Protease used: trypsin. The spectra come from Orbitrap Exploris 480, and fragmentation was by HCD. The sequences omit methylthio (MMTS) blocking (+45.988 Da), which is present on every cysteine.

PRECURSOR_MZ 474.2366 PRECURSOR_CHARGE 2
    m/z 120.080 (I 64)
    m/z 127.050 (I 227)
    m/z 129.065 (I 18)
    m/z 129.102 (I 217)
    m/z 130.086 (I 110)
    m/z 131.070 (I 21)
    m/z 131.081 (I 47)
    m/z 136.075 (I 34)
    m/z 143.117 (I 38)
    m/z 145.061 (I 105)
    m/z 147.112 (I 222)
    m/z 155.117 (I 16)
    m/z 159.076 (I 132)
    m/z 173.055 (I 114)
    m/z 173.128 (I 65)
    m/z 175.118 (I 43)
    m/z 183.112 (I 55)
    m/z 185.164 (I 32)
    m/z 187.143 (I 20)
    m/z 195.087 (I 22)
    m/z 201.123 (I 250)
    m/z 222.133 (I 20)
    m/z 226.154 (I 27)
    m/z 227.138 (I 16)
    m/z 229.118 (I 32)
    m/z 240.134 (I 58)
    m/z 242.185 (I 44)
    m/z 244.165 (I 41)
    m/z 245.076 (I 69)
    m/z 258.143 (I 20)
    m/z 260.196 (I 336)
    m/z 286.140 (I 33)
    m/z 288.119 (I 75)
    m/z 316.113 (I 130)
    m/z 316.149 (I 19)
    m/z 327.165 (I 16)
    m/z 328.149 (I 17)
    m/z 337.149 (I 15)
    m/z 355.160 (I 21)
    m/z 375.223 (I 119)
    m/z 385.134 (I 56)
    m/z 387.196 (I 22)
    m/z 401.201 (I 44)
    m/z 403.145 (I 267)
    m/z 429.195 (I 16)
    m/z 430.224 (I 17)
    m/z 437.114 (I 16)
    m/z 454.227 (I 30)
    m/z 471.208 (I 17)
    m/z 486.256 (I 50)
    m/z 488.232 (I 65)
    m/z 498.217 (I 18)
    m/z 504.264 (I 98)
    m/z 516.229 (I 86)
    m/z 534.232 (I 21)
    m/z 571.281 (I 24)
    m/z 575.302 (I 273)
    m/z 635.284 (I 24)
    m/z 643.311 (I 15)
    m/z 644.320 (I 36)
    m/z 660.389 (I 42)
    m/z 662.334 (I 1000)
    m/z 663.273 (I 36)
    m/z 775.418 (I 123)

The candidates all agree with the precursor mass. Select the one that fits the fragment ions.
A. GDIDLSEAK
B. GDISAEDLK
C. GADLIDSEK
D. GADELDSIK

(B)

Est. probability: 99%
Fragment annotation:
662.334  y6
260.196  y2
575.302  y5
403.145  int(SAED)
201.123  int(IS)
147.112  y1
129.102  y1-H2O
159.076  int(SA)
316.113  int(AED)
775.418  y7
375.223  y3
173.055  b2
130.086  y1-NH3
145.061  a2
504.264  y4
288.119  int(SAE)
245.076  int(ED)
173.128  int(IS-CO)
183.112  int(IS-H2O)
486.256  y4-H2O
131.081  int(SA-CO)
401.201  int(ISAE)
242.185  y2-H2O
644.320  y6-H2O
286.140  b3
229.118  int(DI)
355.160  b4-H2O
258.143  a3
316.149  int(DIS)
429.195  int(AEDL)